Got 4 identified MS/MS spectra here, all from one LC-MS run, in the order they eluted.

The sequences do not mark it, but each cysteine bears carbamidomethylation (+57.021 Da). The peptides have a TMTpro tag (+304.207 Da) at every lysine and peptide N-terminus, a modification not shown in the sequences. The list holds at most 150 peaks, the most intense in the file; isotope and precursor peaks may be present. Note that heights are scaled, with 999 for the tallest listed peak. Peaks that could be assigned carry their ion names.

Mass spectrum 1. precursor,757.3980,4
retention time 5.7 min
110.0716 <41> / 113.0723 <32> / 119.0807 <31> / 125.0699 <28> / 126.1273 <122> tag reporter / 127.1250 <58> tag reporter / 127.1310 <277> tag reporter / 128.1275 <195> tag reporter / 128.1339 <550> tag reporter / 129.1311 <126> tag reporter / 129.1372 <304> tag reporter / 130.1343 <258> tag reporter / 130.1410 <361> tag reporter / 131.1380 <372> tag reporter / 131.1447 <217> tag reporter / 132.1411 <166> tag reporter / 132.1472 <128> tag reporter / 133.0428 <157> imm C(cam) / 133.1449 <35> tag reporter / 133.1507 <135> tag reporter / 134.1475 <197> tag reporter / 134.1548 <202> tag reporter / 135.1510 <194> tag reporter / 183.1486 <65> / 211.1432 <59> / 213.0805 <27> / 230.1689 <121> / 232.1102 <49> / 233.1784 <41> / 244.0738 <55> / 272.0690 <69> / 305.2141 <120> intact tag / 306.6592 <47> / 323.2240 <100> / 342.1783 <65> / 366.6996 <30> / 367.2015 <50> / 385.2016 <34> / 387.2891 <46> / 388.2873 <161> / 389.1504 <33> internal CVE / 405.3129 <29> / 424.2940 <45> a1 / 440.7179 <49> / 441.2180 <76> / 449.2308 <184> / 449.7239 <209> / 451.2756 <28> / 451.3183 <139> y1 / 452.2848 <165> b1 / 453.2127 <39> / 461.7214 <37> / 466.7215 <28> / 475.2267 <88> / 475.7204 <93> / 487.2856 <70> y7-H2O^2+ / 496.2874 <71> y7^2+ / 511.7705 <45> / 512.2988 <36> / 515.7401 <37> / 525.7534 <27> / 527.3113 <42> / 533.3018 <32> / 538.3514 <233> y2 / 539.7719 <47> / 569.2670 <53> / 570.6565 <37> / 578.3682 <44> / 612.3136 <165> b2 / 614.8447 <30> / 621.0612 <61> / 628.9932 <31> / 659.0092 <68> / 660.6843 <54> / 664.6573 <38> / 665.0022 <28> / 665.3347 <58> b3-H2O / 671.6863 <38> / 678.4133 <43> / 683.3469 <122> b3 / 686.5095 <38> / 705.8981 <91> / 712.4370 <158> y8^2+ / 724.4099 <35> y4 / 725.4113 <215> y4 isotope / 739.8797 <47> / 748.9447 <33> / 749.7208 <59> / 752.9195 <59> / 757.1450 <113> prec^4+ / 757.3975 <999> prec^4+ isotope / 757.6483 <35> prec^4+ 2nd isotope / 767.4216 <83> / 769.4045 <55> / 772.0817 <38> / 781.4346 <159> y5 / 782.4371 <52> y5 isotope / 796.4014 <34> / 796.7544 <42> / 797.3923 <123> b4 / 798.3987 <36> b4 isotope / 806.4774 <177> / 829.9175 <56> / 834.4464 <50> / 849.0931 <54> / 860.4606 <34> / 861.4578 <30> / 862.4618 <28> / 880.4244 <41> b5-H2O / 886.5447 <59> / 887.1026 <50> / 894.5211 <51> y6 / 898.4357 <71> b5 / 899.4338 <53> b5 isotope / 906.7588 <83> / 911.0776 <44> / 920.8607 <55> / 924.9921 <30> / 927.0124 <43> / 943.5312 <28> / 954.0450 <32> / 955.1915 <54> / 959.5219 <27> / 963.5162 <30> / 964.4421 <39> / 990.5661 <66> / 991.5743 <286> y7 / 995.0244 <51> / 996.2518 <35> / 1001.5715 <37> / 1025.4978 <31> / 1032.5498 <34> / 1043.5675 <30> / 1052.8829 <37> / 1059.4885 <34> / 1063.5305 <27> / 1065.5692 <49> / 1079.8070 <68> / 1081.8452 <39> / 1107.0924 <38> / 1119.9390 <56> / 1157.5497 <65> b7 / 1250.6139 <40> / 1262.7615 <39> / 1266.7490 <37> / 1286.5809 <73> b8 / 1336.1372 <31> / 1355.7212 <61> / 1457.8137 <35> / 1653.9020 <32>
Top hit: FCANTCVECRKPIGADSK isolated at M+1 - 90%
Bond coverage: 14 of 17 | Protein's organism: Homo sapiens | Order not fixed by the main ion series: C6-V7, C9-R10, A15-D16

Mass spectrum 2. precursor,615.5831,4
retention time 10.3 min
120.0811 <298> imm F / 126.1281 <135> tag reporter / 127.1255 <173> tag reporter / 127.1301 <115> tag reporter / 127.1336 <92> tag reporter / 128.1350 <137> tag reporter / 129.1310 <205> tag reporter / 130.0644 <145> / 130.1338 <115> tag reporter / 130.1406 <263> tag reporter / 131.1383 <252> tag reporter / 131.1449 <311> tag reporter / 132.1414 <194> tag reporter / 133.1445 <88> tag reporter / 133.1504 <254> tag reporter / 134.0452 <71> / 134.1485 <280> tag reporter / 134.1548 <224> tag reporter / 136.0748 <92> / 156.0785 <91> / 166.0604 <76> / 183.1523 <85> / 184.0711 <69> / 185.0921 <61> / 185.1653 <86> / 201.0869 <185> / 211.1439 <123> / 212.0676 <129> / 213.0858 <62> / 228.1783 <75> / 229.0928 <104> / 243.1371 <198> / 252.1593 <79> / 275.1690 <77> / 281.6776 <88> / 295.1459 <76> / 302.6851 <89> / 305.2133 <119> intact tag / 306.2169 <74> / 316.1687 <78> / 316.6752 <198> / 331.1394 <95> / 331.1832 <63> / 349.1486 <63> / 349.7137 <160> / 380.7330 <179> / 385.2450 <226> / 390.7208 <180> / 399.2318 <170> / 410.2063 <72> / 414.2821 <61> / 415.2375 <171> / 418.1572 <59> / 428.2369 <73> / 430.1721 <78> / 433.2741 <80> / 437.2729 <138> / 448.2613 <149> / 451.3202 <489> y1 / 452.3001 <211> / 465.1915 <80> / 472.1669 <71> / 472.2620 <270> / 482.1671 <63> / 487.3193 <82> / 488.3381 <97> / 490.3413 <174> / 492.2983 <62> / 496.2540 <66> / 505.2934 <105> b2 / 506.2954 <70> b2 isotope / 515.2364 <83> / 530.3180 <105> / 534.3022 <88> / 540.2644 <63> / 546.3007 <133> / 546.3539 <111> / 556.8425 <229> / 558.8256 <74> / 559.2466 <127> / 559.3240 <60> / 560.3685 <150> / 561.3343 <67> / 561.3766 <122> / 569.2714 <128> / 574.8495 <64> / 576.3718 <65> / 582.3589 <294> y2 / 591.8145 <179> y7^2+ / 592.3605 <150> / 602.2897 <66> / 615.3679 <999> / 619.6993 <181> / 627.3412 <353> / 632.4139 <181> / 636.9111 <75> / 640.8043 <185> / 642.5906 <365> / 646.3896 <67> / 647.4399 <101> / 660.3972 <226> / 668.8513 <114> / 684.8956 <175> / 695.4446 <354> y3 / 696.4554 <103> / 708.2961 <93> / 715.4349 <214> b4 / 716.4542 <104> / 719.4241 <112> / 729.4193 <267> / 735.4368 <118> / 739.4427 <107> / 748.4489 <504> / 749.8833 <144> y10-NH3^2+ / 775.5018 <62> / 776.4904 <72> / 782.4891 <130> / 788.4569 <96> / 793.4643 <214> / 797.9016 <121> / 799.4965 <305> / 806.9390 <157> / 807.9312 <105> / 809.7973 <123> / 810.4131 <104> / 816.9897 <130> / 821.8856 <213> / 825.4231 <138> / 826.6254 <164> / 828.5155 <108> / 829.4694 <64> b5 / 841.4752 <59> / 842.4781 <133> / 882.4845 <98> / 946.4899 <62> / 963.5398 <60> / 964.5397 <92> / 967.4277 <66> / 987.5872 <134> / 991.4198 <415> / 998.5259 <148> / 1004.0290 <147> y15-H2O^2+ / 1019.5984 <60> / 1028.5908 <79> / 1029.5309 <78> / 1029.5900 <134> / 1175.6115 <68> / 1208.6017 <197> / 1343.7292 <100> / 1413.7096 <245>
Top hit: EAPLNNFSVAQCQLMK isolated at M+1 - 90%
Bond coverage: 7 of 15 | Protein's organism: Homo sapiens | Order not fixed by the main ion series: E1-A2, P3-L4, N6-V9, A10-Q13

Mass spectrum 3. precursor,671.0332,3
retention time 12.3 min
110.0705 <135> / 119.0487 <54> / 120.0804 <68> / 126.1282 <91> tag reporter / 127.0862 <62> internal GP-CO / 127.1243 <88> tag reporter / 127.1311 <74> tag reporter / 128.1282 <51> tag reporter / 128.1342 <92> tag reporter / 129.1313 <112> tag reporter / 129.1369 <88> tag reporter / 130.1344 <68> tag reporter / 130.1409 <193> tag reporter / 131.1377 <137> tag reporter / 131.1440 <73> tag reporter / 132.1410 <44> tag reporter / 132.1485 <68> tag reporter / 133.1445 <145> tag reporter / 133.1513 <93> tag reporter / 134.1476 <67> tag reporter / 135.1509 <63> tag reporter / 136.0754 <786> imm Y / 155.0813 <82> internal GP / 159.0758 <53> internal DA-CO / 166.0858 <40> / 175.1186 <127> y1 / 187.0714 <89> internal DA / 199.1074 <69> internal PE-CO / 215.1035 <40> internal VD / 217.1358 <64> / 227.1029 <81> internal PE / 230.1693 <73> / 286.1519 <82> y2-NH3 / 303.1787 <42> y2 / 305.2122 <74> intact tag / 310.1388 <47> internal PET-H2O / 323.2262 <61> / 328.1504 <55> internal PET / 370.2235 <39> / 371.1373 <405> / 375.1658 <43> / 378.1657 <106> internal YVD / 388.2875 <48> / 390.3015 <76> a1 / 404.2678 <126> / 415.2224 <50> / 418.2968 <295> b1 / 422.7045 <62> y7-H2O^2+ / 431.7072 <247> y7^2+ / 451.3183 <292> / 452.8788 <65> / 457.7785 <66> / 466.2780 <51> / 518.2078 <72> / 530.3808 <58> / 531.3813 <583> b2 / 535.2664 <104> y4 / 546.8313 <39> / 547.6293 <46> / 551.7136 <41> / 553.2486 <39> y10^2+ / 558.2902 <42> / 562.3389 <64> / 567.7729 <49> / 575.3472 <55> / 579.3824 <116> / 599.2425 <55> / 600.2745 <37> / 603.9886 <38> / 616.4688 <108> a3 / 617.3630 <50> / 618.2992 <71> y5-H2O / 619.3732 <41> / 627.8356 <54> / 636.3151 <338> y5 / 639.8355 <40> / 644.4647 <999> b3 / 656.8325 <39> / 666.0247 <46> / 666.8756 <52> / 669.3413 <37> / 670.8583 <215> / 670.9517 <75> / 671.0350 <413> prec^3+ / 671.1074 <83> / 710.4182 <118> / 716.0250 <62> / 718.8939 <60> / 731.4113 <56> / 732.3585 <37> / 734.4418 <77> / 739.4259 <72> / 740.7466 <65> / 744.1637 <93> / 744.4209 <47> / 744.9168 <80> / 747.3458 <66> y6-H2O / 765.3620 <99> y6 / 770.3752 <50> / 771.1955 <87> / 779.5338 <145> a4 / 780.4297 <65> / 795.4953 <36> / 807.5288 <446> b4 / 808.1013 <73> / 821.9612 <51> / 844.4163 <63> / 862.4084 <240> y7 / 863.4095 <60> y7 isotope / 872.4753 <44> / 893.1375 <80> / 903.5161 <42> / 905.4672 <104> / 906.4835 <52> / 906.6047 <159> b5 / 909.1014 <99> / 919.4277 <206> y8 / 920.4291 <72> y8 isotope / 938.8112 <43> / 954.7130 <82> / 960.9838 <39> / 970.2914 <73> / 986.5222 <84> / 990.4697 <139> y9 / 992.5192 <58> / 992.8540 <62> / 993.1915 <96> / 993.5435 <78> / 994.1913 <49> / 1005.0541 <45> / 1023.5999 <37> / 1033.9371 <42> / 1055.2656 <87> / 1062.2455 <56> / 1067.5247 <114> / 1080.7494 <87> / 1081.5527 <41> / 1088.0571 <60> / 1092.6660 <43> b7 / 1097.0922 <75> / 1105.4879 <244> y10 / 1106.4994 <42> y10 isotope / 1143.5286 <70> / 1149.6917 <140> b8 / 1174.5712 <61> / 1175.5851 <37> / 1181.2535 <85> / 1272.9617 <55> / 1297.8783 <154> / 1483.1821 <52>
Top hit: LLLYVDAGPETMTQR - 99%
Mass error: -0.1 ppm | Bond coverage: 13 of 14 | Protein's organism: Homo sapiens | Specificity: one end was not made by the enzyme | Order not fixed by the main ion series: M12-T13

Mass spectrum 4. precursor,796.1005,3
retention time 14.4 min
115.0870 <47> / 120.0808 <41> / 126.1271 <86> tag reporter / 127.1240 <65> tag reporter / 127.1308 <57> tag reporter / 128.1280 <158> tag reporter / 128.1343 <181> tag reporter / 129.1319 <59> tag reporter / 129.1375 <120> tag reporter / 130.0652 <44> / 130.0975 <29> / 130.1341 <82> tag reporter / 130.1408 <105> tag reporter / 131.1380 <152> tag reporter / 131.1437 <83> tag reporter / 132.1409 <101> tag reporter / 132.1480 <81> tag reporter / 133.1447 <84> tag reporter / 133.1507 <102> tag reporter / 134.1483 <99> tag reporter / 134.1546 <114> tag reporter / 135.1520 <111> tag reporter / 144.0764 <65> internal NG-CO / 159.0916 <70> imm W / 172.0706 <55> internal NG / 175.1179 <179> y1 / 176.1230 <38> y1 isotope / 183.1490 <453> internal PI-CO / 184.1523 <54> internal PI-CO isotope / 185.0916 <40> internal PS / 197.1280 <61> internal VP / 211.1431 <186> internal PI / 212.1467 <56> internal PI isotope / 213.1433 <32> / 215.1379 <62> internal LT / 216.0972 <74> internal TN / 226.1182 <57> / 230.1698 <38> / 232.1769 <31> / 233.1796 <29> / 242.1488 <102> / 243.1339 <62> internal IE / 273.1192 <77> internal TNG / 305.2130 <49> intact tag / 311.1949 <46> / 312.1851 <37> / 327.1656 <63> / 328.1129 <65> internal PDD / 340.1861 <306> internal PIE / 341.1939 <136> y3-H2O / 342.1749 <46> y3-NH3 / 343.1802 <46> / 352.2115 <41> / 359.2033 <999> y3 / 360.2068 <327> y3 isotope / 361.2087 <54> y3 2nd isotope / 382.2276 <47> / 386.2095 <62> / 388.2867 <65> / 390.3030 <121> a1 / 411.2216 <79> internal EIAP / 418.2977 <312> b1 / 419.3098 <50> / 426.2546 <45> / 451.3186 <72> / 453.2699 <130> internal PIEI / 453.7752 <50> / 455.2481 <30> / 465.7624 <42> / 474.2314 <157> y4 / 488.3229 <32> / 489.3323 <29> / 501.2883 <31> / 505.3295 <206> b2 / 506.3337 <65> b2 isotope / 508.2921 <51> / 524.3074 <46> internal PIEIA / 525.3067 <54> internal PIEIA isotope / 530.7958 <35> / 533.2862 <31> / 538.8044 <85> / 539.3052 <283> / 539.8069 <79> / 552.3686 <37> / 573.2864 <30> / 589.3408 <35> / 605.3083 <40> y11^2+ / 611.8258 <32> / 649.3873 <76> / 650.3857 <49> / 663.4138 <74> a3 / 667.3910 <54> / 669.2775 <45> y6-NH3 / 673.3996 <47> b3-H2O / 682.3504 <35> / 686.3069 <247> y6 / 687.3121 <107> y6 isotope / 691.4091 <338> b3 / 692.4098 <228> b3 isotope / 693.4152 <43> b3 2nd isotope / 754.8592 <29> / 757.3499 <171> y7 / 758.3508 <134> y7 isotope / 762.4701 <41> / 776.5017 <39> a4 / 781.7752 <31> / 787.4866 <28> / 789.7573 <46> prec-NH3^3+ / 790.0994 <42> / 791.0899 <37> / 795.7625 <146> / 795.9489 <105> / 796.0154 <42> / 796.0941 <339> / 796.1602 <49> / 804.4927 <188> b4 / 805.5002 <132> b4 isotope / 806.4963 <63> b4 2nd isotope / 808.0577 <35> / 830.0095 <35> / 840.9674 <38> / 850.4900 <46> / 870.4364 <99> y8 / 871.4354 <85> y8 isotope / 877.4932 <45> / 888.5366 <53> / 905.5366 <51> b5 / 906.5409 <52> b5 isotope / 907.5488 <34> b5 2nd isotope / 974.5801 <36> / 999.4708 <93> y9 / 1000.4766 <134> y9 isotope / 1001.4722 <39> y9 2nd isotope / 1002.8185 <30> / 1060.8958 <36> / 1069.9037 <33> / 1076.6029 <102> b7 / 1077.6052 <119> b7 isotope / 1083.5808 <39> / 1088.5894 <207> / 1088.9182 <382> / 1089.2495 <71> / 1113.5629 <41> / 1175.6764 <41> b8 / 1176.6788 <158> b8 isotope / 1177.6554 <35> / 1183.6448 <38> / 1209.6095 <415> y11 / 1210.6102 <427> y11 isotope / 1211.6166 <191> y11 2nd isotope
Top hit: ISWLTNGVPIEIAPDDPSR isolated at M+2 - 99%
Bond coverage: 14 of 18 | Protein's organism: Homo sapiens | Order not fixed by the main ion series: N6-G7, P9-I10, P14-D15, P17-S18

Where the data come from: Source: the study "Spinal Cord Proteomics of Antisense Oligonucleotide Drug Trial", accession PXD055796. The sample was taken from Homo sapiens. Recorded for this sample: run type: fraction series; material: spinal cord tissue; extract: high-pH reversed-phase peptide fraction; fraction: 06. Digested with trypsin. Instrument: Orbitrap Astral, HCD.